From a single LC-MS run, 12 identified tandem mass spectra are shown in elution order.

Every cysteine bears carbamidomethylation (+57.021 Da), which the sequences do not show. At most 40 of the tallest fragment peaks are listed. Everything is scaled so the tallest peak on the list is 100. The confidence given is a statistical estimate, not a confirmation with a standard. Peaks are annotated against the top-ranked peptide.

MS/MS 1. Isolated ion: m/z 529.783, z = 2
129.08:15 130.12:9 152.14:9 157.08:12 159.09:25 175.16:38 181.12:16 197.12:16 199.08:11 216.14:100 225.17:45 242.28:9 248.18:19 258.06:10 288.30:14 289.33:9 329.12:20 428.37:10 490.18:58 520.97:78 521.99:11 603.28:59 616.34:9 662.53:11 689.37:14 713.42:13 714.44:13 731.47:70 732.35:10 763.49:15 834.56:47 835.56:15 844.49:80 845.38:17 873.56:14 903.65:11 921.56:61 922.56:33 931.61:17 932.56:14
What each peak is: 175.16 -> y1, 288.30 -> y5^2+, 662.53 -> y6, 763.49 -> y7, 834.56 -> y8, 921.56 -> y9, 225.17 -> b2, 157.08 -> y1-H2O, 197.12 -> a2, 520.97 -> precursor-H2O^2+, 835.56 -> y8 13C, 922.56 -> y9 13C
Assignment: HSATSSLLSR - high, 99%
Formula: C43H75N15O16; Protein match: UvrABC system protein B (uvrB, A0QYX0)

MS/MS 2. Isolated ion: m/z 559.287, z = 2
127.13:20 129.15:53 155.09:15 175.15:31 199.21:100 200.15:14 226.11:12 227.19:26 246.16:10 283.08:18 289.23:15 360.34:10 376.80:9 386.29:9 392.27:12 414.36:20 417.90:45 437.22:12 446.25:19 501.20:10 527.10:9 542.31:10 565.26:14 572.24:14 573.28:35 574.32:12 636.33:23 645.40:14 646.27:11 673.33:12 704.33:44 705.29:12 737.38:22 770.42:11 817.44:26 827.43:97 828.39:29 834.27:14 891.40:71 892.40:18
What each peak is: 175.15 -> y1, 289.23 -> y2, 565.26 -> y4, 636.33 -> y5, 737.38 -> y6, 834.27 -> y7, 417.90 -> y7^2+, 891.40 -> y8, 446.25 -> y8^2+, 227.19 -> b2, 199.21 -> a2, 892.40 -> y8 13C
Assignment: IIGPTAM(ox)ENR - high, 99%
Formula: C46H80N14O16S; Protein match: Cysteine desulfurase (csd, I7FDC2)

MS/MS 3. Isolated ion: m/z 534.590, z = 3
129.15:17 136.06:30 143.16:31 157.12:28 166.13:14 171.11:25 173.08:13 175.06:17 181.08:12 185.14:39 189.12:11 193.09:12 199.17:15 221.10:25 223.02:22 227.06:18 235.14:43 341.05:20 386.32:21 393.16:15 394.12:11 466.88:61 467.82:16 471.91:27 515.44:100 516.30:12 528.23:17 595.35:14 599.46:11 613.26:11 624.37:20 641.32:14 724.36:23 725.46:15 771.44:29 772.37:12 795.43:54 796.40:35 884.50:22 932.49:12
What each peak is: 175.06 -> y1, 595.35 -> y5, 724.36 -> y6, 795.43 -> y7, 932.49 -> y8, 466.88 -> y8^2+, 515.44 -> y9^2+, 157.12 -> y1-H2O, 599.46 -> y11-H2O^2+, 199.17 -> b2-H2O, 189.12 -> a2, 136.06 -> imm(Y), 796.40 -> y7 13C
Assignment: ESGLADPHAESLYGR - fairly high, 90%
Formula: C68H104N20O25

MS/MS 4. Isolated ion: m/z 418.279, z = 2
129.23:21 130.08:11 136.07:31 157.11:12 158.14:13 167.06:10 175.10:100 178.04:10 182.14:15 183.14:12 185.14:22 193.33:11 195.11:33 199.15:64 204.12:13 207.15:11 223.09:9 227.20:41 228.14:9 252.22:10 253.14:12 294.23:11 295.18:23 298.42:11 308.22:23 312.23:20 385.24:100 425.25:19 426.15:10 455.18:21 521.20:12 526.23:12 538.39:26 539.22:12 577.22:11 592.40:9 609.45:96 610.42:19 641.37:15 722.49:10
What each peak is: 175.10 -> y1, 312.23 -> y2, 425.25 -> y3, 538.39 -> y4, 609.45 -> y5, 722.49 -> y6, 227.20 -> b2, 157.11 -> y1-H2O, 158.14 -> y1-NH3, 294.23 -> y2-H2O, 295.18 -> y2-NH3, 592.40 -> y5-NH3, 199.15 -> a2, 539.22 -> y4 13C, 610.42 -> y5 13C
Assignment: LLALLHR - high, 99%
Formula: C39H70N12O8; Protein match: Glycerophosphoryl diester phosphodiesterase (glpQ1, I7GFR9)

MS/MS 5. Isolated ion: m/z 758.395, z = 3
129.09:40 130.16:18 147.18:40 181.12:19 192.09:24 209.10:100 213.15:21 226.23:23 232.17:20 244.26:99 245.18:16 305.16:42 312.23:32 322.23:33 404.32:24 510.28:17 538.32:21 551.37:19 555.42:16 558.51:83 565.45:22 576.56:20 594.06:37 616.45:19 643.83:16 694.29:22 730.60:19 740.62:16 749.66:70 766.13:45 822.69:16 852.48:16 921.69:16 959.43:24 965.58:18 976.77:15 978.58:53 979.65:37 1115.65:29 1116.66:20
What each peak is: 147.18 -> y1, 244.26 -> y2, 976.77 -> y19^2+, 209.10 -> b2, 322.23 -> b3, 565.45 -> b11^2+, 730.60 -> b14^2+, 766.13 -> b15^2+, 822.69 -> b16^2+, 959.43 -> b19^2+, 129.09 -> y1-H2O, 921.69 -> b18-H2O^2+, 181.12 -> a2, 551.37 -> a5
Assignment: AHIKEVAEHGGMAQAISEGIPK - fairly high, 90%
Formula: C98H161N29O31S; Protein match: Probable methylmalonyl-CoA mutase large subunit (MSMEG_3159, A0QX36)

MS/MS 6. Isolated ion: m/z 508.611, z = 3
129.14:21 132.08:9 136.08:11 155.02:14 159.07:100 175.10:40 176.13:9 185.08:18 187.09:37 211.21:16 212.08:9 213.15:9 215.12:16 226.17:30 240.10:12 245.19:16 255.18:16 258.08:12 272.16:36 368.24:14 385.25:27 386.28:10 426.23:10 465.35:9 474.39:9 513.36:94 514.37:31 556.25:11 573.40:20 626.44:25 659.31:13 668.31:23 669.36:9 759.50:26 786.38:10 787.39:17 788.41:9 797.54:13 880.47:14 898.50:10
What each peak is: 175.10 -> y1, 385.25 -> y3, 513.36 -> y5, 626.44 -> y6, 185.08 -> b2, 668.31 -> b6, 898.50 -> b8, 368.24 -> y3-NH3, 514.37 -> y5 13C, 669.36 -> b6 13C
Assignment: LARPDDETLGAPLR - high, 99%
Formula: C65H110N20O22; Protein match: Transcription-repair-coupling factor (mfd, A0R3C5)

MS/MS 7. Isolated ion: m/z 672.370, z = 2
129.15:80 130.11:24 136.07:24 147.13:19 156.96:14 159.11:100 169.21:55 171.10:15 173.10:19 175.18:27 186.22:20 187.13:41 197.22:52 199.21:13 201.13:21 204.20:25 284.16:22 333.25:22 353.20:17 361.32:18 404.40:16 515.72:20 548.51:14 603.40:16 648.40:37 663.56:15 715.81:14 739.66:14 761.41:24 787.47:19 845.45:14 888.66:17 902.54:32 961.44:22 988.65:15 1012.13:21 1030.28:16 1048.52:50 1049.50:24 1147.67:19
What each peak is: 147.13 -> y1, 333.25 -> y2, 603.40 -> y5, 787.47 -> y7, 902.54 -> y8, 201.13 -> b2, 129.15 -> y1-H2O, 173.10 -> a2, 663.56 -> precursor-H2O^2+, 159.11 -> imm(W)
Assignment: EALKDALGVNWK - high, 99%
Formula: C61H98N16O18; Protein match: DNA polymerase III subunit gamma/tau (dnaX, I7GFL4)

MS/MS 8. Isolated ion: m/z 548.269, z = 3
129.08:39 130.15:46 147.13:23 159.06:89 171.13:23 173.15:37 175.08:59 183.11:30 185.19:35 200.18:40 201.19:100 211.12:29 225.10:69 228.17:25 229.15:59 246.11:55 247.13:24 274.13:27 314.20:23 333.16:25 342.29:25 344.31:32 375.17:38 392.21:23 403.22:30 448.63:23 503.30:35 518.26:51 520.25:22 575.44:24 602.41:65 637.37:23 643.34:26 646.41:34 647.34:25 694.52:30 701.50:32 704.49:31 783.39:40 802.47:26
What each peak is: 147.13 -> y1, 333.16 -> y3, 575.44 -> y5, 646.41 -> y6, 783.39 -> y7, 392.21 -> y7^2+, 448.63 -> y8^2+, 520.25 -> y10^2+, 246.11 -> b2, 129.08 -> y1-H2O, 228.17 -> b2-H2O, 342.29 -> b3-NH3
Assignment: MNIDMAALHAIEADK - high, 99%
Formula: C69H115N19O23S2; Protein match: Transcription termination/antitermination protein NusA (nusA, I7G703)

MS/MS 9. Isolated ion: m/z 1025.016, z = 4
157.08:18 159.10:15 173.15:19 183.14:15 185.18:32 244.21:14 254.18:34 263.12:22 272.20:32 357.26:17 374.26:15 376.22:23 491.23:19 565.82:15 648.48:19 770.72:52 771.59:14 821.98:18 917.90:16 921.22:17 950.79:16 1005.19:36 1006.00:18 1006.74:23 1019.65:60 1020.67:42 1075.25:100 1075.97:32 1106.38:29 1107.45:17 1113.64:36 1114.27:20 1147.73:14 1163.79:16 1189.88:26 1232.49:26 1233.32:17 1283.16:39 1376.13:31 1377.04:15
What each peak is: 1019.65 -> y9, 1147.73 -> y10, 770.72 -> y14^2+, 921.22 -> y17^2+, 1106.38 -> y21^2+, 1163.79 -> y22^2+, 821.98 -> y23^3+, 1376.13 -> y25^2+, 917.90 -> y25^3+, 950.79 -> y26^3+, 1005.19 -> y27^3+, 1075.25 -> y29^3+, 1113.64 -> y30^3+, 185.18 -> b2, 272.20 -> b3, 254.18 -> b3-H2O, 244.21 -> a3, 357.26 -> a4, 157.08 -> a2 or y1-H2O, 1232.49 -> y23^2+ or y33-H2O^3+, 159.10 -> imm(W), 1020.67 -> y9 13C
Assignment: LASLM(ox)DIDPIYVWTHDSIGLGEDGPTHQPIEHLAALR - fairly high, 90%
Formula: C183H282N48O57S; Protein match: Transketolase (tkt, A0QWY0)

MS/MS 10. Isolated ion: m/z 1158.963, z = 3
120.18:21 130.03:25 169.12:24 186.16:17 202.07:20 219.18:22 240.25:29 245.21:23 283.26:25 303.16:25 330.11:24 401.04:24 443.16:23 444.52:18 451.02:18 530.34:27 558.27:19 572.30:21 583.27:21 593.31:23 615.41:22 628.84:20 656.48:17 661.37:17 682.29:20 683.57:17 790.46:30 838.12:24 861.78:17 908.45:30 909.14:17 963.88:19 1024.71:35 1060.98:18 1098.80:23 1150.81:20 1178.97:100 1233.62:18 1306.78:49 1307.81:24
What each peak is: 245.21 -> y4^2+, 1024.71 -> y9, 1306.78 -> y12, 838.12 -> y16^2+, 909.14 -> y18^2+, 1178.97 -> y25^2+, 219.18 -> b2, 661.37 -> b6, 790.46 -> b7, 530.34 -> b5-H2O, 120.18 -> imm(F), 1307.81 -> y12 13C
Assignment: AFLSELESELPAAATGAAAPATVPGKPPLVEQLTK - fairly high, 90%
Formula: C157H256N38O50; Protein match: Polyketide synthase (pks, Q3L885)

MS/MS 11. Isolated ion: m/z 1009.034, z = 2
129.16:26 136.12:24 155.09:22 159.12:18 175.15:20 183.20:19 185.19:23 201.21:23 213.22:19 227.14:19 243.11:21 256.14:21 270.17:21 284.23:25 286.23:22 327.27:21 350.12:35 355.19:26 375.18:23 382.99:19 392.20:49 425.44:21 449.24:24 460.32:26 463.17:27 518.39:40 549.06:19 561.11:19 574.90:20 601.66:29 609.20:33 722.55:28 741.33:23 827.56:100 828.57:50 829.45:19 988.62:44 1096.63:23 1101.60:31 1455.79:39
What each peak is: 175.15 -> y1, 460.32 -> y4, 988.62 -> y9, 1101.60 -> y10, 1455.79 -> y14, 392.20 -> b3, 463.17 -> b4, 375.18 -> b3-NH3, 136.12 -> imm(Y)
Assignment: IYDAVPGTVIGEINDVVSR - fairly high, 90%
Formula: C89H145N23O30

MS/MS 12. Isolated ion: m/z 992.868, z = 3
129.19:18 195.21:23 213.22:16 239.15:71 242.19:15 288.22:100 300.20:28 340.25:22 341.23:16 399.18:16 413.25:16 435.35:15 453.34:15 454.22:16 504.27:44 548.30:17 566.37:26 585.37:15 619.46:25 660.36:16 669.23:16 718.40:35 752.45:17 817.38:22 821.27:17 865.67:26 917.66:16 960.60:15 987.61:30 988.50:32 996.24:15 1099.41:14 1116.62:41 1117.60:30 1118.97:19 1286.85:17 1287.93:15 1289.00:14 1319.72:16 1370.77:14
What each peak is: 288.22 -> y2, 504.27 -> y4, 718.40 -> y6, 817.38 -> y7, 987.61 -> y9, 1116.62 -> y10, 1286.85 -> y12, 821.27 -> y16^2+, 239.15 -> b2, 340.25 -> b3, 453.34 -> b4, 566.37 -> b5, 752.45 -> b7, 669.23 -> b12^2+, 435.35 -> b4-H2O, 548.30 -> b5-H2O, 960.60 -> b9-H2O, 619.46 -> y5 or b6-H2O, 865.67 -> b17-H2O^2+ or b8, 1319.72 -> b12-NH3 or y25^2+, 1117.60 -> y10 13C
Assignment: HTTLLADLLDKDPGSLGLEGLVVDTDLR - high, 99%
Formula: C130H218N34O45; Protein match: Aminopeptidase N (MSMEI_4573, I7FI17)

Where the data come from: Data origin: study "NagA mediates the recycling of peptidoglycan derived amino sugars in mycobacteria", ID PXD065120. Organism(s): Mycolicibacterium smegmatis. The sample: material: whole cells; medium: Middlebrook 7H9; time: mid-exponential phase (OD600 0.8); genotype: wild type. Proteolysis: trypsin. Tandem mass spectra were obtained on Orbitrap Fusion. Fragment tolerance: 0.5 m/z.